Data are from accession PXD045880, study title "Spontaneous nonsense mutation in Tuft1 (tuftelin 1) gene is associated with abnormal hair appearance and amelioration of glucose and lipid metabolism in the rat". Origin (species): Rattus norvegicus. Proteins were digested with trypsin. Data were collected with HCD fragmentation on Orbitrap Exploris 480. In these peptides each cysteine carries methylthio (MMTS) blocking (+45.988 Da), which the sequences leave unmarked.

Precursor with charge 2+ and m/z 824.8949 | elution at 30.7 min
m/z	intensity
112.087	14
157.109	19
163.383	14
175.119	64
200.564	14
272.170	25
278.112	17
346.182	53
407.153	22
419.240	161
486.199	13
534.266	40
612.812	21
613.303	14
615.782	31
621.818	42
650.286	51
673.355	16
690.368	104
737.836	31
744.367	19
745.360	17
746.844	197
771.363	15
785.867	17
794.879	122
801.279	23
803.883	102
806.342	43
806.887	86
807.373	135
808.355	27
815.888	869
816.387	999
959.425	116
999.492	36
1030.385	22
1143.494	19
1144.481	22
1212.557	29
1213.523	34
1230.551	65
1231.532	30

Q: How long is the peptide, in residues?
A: The peptide is 14 residues long.

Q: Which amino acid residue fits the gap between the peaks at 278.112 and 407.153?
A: The two peaks differ by 129.041; this matches glutamate (E), residue mass 129.043.

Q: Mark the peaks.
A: 175.119: y1+ +R | 272.170: y2+ +P | 419.240: y3+ +F | 534.266: y4+ +D | 690.368: y5+ +R | 999.492: y8+ +PPD | 621.818: y10++ +SR | 278.112: b3+ +GYG | 407.153: b4+ +E | 650.286: b6+ +SR | 959.425: b9+ +PPD | 1230.551: b11+ +RD | 615.782: b11++ | 737.836: b13++ +FP | 157.109: y1-H2O+ | 612.812: y10-H2O++ | 613.303: y10-NH3++ | 1212.557: b11-H2O+ | 1213.523: b11-NH3+ | 815.888: prec-H2O++ | 816.387: prec-NH3++ | 112.087: imm R-NH3

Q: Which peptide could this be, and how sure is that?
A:
  GYGESRPPDRDFPR, confident, 99%

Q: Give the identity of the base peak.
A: The peak at m/z 816.387 belongs to prec-NH3++, i.e. the whole peptide after loss of ammonia.

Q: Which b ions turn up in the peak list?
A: b3, b4, b6, b9, b11 and b13.

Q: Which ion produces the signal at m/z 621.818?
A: The annotation at m/z 621.818 is y10++, which stands for the last 10 residues (SRPPDRDFPR), charge 2+.